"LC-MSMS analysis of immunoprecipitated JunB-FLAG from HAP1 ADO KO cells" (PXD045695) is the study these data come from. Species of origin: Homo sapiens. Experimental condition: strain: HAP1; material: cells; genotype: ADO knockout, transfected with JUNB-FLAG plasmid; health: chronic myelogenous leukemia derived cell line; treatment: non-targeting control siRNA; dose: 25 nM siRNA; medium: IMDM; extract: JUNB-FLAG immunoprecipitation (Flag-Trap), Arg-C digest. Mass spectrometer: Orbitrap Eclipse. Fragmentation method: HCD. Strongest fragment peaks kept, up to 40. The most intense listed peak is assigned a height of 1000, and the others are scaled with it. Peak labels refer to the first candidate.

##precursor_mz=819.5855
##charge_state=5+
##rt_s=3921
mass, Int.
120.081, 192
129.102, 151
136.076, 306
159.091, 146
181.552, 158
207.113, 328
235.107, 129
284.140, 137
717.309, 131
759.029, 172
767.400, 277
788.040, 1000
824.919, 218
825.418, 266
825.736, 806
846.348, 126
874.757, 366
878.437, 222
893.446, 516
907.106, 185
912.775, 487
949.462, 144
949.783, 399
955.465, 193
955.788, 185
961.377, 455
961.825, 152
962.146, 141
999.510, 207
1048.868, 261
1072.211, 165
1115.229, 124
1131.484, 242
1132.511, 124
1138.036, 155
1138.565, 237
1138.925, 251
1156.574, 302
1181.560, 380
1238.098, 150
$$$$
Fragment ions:
767.400  y14^2
824.919  y15^2
893.446  y16^2
1138.036  y20^2
759.029  y20^3
1181.560  y21^2
788.040  y21^3
1238.098  y22^2
825.736  y22^3
874.757  y23^3
912.775  y24^3
955.465  y25^3
1131.484  b10
284.140  PW internal
717.309  PWSC[+57.0215]SV internal
120.081  imm. F
136.076  imm. Y
159.091  imm. W
825.418  y15^2 M+1
Suggested sequence: GLPWSC[+57.0215]SVEDVQNFLSDC[+57.0215]TIHDGAAGVHFIYTREGR - strong
Chemical formula: C178H265N51O57S2; Theoretical neutral mass: 4092.8847 Da; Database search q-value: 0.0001; Protein match: Heterogeneous nuclear ribonucleoprotein F (HNRNPF, P52597); Position in protein: 17-52; Measured neutral mass: 4092.891 Da; Order taken from the database: G1-D10, D17-I20, G23-R36